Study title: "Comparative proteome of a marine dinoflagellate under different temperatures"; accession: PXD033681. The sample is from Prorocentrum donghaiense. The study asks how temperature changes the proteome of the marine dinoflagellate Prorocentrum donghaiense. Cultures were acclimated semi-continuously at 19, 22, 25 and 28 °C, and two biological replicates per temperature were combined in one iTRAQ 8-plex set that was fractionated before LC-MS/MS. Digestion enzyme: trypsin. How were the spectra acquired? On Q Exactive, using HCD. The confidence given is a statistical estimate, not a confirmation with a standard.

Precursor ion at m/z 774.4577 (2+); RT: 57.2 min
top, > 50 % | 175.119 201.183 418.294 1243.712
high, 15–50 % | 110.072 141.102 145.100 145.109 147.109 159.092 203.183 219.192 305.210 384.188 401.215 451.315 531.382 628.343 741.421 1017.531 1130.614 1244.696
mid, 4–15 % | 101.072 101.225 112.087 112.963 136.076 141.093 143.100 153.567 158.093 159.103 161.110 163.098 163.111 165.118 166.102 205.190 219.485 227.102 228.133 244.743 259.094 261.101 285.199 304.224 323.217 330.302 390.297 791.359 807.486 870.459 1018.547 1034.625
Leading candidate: (+304.21)-LIFELGGLPER [toss-up]; or (+304.21)-LLFELGGLPER [toss-up]
Mass alone cannot separate the I and L versions.
Fragment matches (top candidate):
ion	m/z
immonium R-NH3	112.087
y1-NH3	158.093
y1	175.119
PE internal	227.102
LGG internal	228.133
cleaved tag	305.210
y3-NH3	384.188
a1	390.297
y3	401.215
b1	418.294
b2	531.382
y6	628.343
y7	741.421
b4	807.486
y8	870.459
y9	1017.531
b7	1034.625
y10	1130.614